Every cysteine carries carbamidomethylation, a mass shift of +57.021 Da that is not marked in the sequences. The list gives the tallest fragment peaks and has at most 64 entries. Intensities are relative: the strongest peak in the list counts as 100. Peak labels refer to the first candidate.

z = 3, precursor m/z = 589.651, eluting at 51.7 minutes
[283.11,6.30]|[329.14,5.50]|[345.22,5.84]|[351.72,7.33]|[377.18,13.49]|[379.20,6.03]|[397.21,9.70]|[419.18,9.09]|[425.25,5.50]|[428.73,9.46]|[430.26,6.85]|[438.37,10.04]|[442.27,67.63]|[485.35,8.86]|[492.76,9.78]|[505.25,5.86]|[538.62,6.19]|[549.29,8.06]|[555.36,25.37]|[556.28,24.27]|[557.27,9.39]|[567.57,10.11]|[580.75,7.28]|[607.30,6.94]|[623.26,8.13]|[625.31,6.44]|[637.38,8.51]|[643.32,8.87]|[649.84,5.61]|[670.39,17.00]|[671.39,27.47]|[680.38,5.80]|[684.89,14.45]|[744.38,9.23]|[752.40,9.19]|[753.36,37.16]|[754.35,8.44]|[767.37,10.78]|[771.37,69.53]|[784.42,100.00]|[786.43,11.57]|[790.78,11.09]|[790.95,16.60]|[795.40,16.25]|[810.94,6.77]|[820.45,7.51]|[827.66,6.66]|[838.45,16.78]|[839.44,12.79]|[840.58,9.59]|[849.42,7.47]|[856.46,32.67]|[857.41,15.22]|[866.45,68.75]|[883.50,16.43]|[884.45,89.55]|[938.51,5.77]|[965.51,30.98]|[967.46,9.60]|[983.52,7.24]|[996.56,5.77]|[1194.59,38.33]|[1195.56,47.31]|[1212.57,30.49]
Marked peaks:
y3: 345.22
y4: 442.27
y5: 555.36
y6: 670.39
y7: 784.42
y8: 883.50
y9: 996.56
y14++: 790.95
b5: 556.28
b6: 643.32
b7: 771.37
b8: 884.45
b9: 983.52
b10++: 549.29
b11: 1212.57
y4-NH3: 425.25
y15-NH3++: 810.94
b3-H2O: 283.11
b6-H2O: 625.31
b7-H2O: 753.36
b7-NH3: 754.35
b7-H2O++: 377.18
b8-H2O: 866.45
b9-H2O: 965.51
b11-H2O: 1194.59
b11-NH3: 1195.56
a8: 856.46
VND internal: 329.14
Hits:
  EGNVRSQIVNDLPLGR [very strong]
PTMs: none
Intensity explained: 69%
Bonds covered: 10 of 15
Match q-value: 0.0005
Neutral mass: 1765.931 Da

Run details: Proteolytic enzyme: trypsin. Mass spectrometer used: timsTOF Pro.